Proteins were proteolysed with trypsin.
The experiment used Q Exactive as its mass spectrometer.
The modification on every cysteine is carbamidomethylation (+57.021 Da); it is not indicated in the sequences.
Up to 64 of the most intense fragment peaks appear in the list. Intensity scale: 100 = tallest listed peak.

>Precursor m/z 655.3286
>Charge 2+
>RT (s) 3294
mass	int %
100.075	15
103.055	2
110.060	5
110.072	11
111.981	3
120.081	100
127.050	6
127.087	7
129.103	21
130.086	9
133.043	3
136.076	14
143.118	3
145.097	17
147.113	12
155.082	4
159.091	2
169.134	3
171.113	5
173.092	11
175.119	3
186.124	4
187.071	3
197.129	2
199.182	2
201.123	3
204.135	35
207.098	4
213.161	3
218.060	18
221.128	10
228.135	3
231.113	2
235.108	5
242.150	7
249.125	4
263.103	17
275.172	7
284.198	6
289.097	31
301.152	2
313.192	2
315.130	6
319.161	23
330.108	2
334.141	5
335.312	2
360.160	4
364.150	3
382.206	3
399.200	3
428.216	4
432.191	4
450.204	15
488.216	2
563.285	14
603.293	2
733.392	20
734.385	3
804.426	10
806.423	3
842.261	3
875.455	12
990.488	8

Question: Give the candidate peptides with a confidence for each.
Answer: ATFDAAGLLMDGK
Certainty: high, 99%

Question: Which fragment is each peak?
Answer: 120.081 [Imm-F]; 129.103 [y1-H2O]; 130.086 [y1-NH3]; 143.118 [internal GL-CO]; 145.097 [a2]; 147.113 [y1]; 155.082 [b2-H2O]; 171.113 [internal GL]; 173.092 [b2]; 186.124 [y2-H2O]; 187.071 [internal DA]; 204.135 [y2]; 221.128 [internal TF-CO]; 231.113 [internal TF-H2O]; 235.108 [internal FD-CO]; 242.150 [internal AGL]; 249.125 [internal TF]; 263.103 [internal FD]; 284.198 [internal GLL]; 301.152 [y3-H2O]; 315.130 [internal DAAG]; 319.161 [y3]; 334.141 [internal FDA]; 360.160 [internal LMD]; 364.150 [internal TFD]; 432.191 [y4-H2O]; 450.204 [y4]; 488.216 [b5-H2O]; 563.285 [y5]; 733.392 [y7]; 804.426 [y8]; 990.488 [y10]

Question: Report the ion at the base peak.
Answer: m/z 120.081 corresponds to Imm-F, i.e. the immonium ion of phenylalanine.